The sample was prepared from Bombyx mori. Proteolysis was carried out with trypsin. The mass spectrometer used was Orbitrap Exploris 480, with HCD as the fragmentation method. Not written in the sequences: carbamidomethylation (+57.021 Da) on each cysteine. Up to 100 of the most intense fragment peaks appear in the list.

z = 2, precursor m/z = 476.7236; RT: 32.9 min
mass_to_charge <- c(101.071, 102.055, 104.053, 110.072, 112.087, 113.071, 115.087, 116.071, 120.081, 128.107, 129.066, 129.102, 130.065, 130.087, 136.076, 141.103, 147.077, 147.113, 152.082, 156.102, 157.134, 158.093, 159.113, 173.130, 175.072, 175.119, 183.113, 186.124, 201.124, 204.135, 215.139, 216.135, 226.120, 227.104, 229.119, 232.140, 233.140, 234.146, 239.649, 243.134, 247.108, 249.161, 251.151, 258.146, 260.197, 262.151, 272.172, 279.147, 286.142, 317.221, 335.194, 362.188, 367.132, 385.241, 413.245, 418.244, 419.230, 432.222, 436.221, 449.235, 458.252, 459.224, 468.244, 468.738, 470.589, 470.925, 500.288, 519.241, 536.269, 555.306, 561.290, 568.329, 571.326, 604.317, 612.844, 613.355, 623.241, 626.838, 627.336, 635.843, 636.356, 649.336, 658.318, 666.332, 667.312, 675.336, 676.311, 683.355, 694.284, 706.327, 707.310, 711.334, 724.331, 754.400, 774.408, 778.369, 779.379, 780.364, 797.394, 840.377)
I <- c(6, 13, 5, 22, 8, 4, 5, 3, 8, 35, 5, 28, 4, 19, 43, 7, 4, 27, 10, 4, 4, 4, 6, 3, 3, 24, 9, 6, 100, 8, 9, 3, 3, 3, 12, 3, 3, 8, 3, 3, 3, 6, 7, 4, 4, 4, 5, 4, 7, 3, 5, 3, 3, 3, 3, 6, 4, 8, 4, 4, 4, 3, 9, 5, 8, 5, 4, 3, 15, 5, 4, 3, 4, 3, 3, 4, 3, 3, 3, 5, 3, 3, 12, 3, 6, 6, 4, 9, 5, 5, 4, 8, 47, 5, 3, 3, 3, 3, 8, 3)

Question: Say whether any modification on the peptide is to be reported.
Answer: Nope.

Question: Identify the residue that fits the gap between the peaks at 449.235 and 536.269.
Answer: Peak-to-peak difference 87.034; matches serine (S), residue mass 87.032.

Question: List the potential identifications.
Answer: DLGMSNTSK
Certainty: near certain, 99%

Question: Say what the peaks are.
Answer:
104.053 → imm. M
129.102 → y1-H2O
130.087 → y1-NH3
147.113 → y1
201.124 → a2
216.135 → y2-H2O
229.119 → b2
234.146 → y2
258.146 → a3
286.142 → b3
335.194 → y3
449.235 → y4
519.241 → y5-NH3
536.269 → y5
667.312 → y6
706.327 → y7-H2O
707.310 → y7-NH3
724.331 → y7

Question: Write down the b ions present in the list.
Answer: b2 and b3.

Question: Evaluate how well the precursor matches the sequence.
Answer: Taking 476.7238 as the calculated m/z, the error equals -0.5 ppm.

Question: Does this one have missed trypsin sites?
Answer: None.